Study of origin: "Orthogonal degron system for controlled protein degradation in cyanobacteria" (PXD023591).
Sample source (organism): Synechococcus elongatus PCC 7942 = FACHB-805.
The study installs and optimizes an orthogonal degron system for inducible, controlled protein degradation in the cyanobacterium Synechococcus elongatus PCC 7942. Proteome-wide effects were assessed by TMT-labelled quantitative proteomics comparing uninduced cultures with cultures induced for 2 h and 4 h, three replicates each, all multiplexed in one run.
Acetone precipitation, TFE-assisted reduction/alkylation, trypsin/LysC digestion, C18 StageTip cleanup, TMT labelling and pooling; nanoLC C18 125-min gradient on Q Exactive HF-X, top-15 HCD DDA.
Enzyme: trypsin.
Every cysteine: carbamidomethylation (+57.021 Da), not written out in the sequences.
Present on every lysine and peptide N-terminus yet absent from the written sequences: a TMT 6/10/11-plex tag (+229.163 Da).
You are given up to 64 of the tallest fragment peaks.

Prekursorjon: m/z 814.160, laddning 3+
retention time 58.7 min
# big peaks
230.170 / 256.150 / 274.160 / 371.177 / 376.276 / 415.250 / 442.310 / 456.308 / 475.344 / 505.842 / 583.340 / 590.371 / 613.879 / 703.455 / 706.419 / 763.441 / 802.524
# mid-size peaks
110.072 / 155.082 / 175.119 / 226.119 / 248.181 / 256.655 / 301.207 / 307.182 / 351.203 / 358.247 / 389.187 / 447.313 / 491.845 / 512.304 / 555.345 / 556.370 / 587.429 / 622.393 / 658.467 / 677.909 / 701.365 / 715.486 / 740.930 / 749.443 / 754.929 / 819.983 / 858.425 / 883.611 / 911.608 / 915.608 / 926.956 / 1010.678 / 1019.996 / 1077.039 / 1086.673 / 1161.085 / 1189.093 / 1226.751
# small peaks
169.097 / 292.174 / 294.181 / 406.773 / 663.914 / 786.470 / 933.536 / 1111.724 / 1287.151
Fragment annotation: 703.455 (y4), 475.344 (y2), 613.879 (b8^2+), 763.441 (b11^2+), 456.308 (b5^2+), 590.371 (y3), 230.170 (cleaved tag), 376.276 (y1), 802.524 (y5), 505.842 (b6^2+), 706.419 (b10^2+), 677.909 (b9^2+), 911.608 (b5), 819.983 (b12^2+), 1010.678 (b6), 587.429 (b1), 556.370 (b7^2+), 358.247 (b3^2+), 1226.751 (b8), 1086.673 (y8), 754.929 (b11-17^2+), 155.082 (int(GP)), 915.608 (y6), 226.119 (int(AGP)), 883.611 (a5), 715.486 (b3), 658.467 (b2), 406.773 (b4^2+), 1111.724 (b7)
Match: KAGPVVTDQGNLVLDVK
Assignment confidence: 0.99
Runners-up: -
Mods: only the fixed ones | Calculated monoisotopic mass: 2439.4669 Da | Explained intensity: 58% | Precursor neutral mass: 2439.458 Da